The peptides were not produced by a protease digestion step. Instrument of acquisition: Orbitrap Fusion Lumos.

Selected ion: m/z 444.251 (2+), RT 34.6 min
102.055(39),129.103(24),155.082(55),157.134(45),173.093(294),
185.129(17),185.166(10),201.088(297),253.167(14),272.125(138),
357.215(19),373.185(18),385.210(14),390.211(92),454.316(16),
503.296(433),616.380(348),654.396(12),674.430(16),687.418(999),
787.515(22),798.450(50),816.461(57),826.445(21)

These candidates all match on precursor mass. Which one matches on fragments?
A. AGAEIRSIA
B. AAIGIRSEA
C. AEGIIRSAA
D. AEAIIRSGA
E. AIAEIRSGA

Chosen: D (AEAIIRSGA). Looking at matched b and y ions, we get 2 for A, 2 for B, 4 for C, 10 for D and 7 for E.

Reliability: 99%
Matched peaks: 102.055 = E immonium | 157.134 = int. AI-CO | 173.093 = a2 | 185.129 = int. AI | 201.088 = b2 | 272.125 = b3 | 357.215 = a4 | 373.185 = y4-NH3 | 385.210 = b4 | 390.211 = y4 | 454.316 = int. AIIR | 503.296 = y5 | 616.380 = y6 | 654.396 = b6 | 687.418 = y7 | 798.450 = b8 | 816.461 = y8